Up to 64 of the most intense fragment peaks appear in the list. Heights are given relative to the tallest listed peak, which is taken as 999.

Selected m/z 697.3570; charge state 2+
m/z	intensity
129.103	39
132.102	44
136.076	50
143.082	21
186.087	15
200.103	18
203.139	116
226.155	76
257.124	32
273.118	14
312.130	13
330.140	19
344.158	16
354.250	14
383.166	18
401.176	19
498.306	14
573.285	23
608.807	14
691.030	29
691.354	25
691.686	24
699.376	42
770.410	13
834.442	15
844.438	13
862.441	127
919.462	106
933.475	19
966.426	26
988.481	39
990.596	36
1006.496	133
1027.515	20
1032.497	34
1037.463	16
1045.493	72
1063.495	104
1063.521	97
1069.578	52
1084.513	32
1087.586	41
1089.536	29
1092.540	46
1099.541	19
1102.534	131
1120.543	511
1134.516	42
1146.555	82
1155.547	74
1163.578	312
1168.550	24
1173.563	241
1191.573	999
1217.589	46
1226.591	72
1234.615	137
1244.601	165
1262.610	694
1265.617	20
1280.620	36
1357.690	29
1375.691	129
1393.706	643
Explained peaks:
ion	m/z
y1	132.102
immonium Y	136.076
int(AA)	143.082
int(GGA)	186.087
int(GAA)	200.103
y2	203.139
b2	226.155
int(GGAA)	257.124
int(SGGA)	273.118
b3	354.250
b5	498.306
b8	699.376
a9	834.442
b9-18	844.438
b9	862.441
b10	919.462
b11-18	988.481
b11	1006.496
b12-18	1045.493
b12	1063.521
a13	1092.540
b13-18	1102.534
b13	1120.543
a14	1163.578
y14	1168.550
b14-18	1173.563
b14	1191.573
a15	1234.615
b15-18	1244.601
b15	1262.610
y15	1265.617
precursor	1393.706
ID: KPKGSSGGYGSGGAAL
Probability correct: 0.99
Modified residues: none
Molecular formula: C59H96N18O21
Calculated mass: 1392.6997 Da
Mass error: -0.2 ppm
Matched intensity: 81%
Cleavages seen: 12 of 15
From protein: WAS/WASL-interacting protein family member 2 (WIPF2, Q8TF74)
Residues: 66-81
Precursor neutral mass: 1392.699 Da
Residues whose order the peaks leave open: G4-S5, S6-G8

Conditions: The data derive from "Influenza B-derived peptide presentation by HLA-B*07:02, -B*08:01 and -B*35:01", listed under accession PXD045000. Material from Homo sapiens was analysed. Sample conditions: strain: C1R.B*07:02; material: B-lymphoblastoid cells; genotype: transfected with HLA-B*07:02; treatment: uninfected; extract: HLA class I peptides immunopurified with W6/32 antibody; fraction: pool 8. Take into account that no protease digestion was applied to these peptides. Spectrometer: Q Exactive.